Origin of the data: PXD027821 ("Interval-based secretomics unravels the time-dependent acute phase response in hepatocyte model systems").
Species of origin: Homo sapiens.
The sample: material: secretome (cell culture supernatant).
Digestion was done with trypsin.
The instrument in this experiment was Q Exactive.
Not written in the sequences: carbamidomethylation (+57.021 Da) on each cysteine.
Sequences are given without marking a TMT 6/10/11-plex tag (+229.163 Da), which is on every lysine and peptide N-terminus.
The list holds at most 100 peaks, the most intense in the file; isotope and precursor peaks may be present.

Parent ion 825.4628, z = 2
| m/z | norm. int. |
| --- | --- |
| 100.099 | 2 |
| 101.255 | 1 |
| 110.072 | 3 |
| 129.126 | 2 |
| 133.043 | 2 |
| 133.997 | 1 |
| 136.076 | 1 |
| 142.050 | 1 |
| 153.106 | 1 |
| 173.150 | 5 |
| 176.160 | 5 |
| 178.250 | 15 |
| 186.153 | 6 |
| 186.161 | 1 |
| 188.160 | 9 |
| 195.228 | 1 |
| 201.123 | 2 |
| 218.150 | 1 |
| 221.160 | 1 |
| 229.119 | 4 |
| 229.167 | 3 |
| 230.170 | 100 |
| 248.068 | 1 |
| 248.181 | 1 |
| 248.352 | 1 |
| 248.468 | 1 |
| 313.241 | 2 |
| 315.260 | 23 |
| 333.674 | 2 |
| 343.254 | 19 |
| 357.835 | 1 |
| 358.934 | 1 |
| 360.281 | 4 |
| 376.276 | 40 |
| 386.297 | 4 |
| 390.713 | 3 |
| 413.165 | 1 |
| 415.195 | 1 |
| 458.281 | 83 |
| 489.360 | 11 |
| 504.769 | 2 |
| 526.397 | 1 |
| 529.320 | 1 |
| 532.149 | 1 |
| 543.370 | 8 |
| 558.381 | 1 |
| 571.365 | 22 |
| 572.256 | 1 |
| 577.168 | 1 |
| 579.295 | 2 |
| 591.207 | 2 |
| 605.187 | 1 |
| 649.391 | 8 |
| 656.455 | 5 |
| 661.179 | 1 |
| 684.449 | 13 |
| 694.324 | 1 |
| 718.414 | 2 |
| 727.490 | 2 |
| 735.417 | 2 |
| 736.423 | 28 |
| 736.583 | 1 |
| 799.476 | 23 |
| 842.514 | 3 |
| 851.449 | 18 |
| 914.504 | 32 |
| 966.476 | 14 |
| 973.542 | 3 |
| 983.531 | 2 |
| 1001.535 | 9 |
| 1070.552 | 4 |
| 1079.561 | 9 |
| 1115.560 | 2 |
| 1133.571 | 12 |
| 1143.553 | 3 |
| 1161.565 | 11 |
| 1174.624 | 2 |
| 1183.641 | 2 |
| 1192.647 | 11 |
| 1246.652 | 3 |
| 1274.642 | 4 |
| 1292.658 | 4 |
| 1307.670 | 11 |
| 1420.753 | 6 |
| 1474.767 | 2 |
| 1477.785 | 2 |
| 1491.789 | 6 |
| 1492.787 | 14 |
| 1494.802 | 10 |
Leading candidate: IDLLDDSCIK 99%
Elemental formula: C66[13C]8H126N14[15N]2O23S
Precursor mass error: -0.1 ppm
Bond coverage: 9 of 9
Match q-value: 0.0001
Precursor neutral mass: 1648.911 Da
Stretches of unproven order: none
Ions assigned: tag ion (230.170), b2 (458.281), y1 (376.276), b6 (914.504), y4 (736.423), a1 (315.260), b5 (799.476), b3 (571.365), b1 (343.254), y5 (851.449), y6 (966.476), b4 (684.449), a8 (1133.571), b8 (1161.565), y2 (489.360), y8 (1192.647), y9 (1307.670), y7 (1079.561), b7 (1001.535), y3 (649.391), a3 (543.370), a4 (656.455), int(DL) (229.119), b9 (1274.642), a7 (973.542), b8-H2O (1143.553), a9 (1246.652), int(DL-CO) (201.123), C(cam) immonium (133.043), reporter ion (129.126), b7-H2O (983.531), y4-H2O (718.414), y8-H2O (1174.624), int(SC) (248.068)